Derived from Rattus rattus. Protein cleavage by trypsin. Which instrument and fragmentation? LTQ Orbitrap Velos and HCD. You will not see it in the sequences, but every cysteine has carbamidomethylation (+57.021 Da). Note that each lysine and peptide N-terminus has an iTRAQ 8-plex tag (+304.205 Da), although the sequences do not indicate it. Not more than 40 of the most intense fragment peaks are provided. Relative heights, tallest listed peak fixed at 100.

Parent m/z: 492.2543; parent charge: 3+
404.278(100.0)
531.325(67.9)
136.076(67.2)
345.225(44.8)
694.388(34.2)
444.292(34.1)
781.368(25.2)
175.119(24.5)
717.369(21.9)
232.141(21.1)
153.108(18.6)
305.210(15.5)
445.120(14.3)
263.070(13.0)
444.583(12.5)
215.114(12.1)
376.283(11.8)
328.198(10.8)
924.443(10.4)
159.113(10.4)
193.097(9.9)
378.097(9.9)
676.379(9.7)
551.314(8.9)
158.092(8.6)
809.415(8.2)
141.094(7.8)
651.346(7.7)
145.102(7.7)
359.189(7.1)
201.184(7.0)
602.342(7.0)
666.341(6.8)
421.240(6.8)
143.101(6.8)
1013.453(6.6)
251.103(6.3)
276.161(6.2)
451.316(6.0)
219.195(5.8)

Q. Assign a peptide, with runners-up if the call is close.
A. VM[Oxidation]DDYSVIGR
Confidence: high

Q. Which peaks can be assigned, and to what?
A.
* 175.119 = y1
* 232.141 = y2
* 345.225 = y3
* 444.292 = y4
* 531.325 = y5
* 694.388 = y6
* 809.415 = y7
* 924.443 = y8
* 404.278 = b1
* 551.314 = b2
* 666.341 = b3
* 781.368 = b4
* 158.092 = y1-NH3
* 215.114 = y2-NH3
* 328.198 = y3-NH3
* 676.379 = y6-H2O
* 602.342 = b3-CH4SO
* 717.369 = b4-CH4SO
* 1013.453 = b6-H2O
* 376.283 = a1
* 251.103 = internal-YS
* 263.070 = internal-M[Oxidation]D
* 378.097 = internal-M[Oxidation]DD
* 136.076 = immonium Y
* 305.210 = tag ion

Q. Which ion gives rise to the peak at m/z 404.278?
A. Ion: b1. m/z: 404.278. Corresponds to the first residue (V), charge 1+.